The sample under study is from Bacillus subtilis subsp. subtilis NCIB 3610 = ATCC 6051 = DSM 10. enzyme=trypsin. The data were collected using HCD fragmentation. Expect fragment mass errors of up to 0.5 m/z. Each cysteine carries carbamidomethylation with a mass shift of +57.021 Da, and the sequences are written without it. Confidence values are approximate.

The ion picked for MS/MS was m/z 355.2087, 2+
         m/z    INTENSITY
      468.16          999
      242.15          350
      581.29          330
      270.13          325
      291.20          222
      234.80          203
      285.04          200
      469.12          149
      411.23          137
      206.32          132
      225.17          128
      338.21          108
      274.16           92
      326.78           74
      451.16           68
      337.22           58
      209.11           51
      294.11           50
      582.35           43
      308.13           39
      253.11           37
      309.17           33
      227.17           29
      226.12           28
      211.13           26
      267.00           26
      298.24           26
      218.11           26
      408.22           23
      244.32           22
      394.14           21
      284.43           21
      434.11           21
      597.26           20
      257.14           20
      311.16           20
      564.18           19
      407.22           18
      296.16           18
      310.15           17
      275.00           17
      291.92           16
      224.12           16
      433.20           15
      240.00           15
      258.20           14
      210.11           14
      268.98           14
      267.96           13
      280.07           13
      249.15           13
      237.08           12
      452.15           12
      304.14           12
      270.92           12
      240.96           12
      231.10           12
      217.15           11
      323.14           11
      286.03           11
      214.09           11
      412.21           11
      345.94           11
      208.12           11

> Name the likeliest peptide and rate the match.
GAIGHVR
Posterior probability: 0.99
Could also be: none

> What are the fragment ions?
y4^2: 234.80
b3: 242.15
y2: 274.16
y5^2: 291.20
a5: 408.22
y3: 411.23
y3+i: 412.21
y4: 468.16
y4+i: 469.12
y5: 581.29
y5+i: 582.35

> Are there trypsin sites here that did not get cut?
None present.